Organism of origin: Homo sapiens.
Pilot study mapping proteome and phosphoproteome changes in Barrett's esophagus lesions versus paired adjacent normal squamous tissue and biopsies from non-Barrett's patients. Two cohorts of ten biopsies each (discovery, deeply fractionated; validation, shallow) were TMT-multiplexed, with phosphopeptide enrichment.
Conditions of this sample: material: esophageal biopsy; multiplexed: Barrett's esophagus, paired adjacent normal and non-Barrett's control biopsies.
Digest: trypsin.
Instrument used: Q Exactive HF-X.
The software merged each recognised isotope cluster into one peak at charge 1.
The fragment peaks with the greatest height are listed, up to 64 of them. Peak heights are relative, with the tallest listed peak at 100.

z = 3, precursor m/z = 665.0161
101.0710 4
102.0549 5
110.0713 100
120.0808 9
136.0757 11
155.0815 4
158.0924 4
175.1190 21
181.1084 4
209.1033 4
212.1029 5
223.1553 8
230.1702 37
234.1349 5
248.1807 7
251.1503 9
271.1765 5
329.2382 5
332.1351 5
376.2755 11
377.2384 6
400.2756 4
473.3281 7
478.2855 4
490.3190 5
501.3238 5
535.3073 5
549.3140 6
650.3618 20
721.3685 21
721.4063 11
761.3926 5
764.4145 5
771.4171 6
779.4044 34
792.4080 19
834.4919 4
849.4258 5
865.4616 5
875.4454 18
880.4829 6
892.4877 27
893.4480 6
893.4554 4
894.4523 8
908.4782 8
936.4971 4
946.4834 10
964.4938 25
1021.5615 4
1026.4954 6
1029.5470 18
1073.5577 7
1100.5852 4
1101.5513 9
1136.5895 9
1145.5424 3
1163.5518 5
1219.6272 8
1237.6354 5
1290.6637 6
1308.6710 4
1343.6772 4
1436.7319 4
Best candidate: (+229.16)-FTGEGATAHLETGGFIR, probability 99%
Calculated mass: 1992.0268 Da; Mass error: -0.2 ppm; Cleavages seen: 12 of 16; Neutral mass: 1992.026 Da
Assignments:
- imm(H), 110.0713
- intact tag, 230.1702
- y7, 779.4044
- y8, 892.4877
- b8, 964.4938
- b5, 721.3685
- y1, 175.1190
- y6, 650.3618
- b6, 792.4080
- b7-H2O, 875.4454
- y9, 1029.5470
- b8-H2O, 946.4834
- imm(F), 120.0808
- HL internal, 251.1503
- b9, 1101.5513
- HL-CO internal, 223.1553
- a9, 1073.5577
- y5, 549.3140
- b1, 377.2384
- y2-NH3, 271.1765
- imm(E), 102.0549
- y7-H2O, 761.3926
- b3, 535.3073
- a7, 865.4616
- a6, 764.4145
- AH internal, 209.1033
- b2, 478.2855
- y1-NH3, 158.0924
- a8, 936.4971
- AH-CO internal, 181.1084
- b7, 893.4554
- y10, 1100.5852
- b11, 1343.6772